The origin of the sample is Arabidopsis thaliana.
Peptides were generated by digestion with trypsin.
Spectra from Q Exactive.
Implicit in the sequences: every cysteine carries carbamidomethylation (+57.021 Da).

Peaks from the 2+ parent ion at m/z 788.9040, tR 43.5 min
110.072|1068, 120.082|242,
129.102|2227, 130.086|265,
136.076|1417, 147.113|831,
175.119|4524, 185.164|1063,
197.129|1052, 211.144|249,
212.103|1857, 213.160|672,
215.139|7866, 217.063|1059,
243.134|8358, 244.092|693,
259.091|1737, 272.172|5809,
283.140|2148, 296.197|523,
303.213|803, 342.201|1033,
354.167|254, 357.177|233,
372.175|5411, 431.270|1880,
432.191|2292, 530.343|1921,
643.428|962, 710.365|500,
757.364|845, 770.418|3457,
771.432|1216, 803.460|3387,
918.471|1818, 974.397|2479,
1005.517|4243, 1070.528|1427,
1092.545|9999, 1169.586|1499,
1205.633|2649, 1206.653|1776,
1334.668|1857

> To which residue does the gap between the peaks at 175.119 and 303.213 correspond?
The two peaks differ by 128.094; this matches lysine (K), residue mass 128.095.

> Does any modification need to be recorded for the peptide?
The answer is no.

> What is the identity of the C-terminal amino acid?
R, arginine.

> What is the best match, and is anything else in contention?
LEELSSDCLVQKR
Certainty: firm

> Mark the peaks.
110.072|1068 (unknown), 120.082|242 (unknown),
129.102|2227 (unknown), 130.086|265 (unknown),
136.076|1417 (unknown), 147.113|831 (unknown),
175.119|4524 (y1+), 185.164|1063 (LV-CO internal),
197.129|1052 (unknown), 211.144|249 (unknown),
212.103|1857 (unknown), 213.160|672 (LV internal),
215.139|7866 (a2+), 217.063|1059 (unknown),
243.134|8358 (b2+), 244.092|693 (unknown),
259.091|1737 (EE internal), 272.172|5809 (unknown),
283.140|2148 (unknown), 296.197|523 (unknown),
303.213|803 (y2+), 342.201|1033 (unknown),
354.167|254 (b3-H2O+), 357.177|233 (unknown),
372.175|5411 (b3+), 431.270|1880 (y3+),
432.191|2292 (unknown), 530.343|1921 (y4+),
643.428|962 (y5+), 710.365|500 (unknown),
757.364|845 (unknown), 770.418|3457 (unknown),
771.432|1216 (unknown), 803.460|3387 (y6+),
918.471|1818 (y7+), 974.397|2479 (unknown),
1005.517|4243 (y8+), 1070.528|1427 (unknown),
1092.545|9999 (y9+), 1169.586|1499 (unknown),
1205.633|2649 (y10+), 1206.653|1776 (unknown),
1334.668|1857 (y11+)

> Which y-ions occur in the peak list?
y1, y2, y3, y4, y5, y6, y7, y8, y9, y10 and y11.

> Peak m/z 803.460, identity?
The ion at m/z 803.460 is y6+, corresponding to the last 6 residues (CLVQKR), charge 1+.

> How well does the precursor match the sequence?
Error +0.5 ppm vs. calculated m/z 788.9036.

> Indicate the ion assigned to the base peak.
The peak at m/z 1092.545 comes from y9+, that is, the last 9 residues (SSDCLVQKR), charge 1+.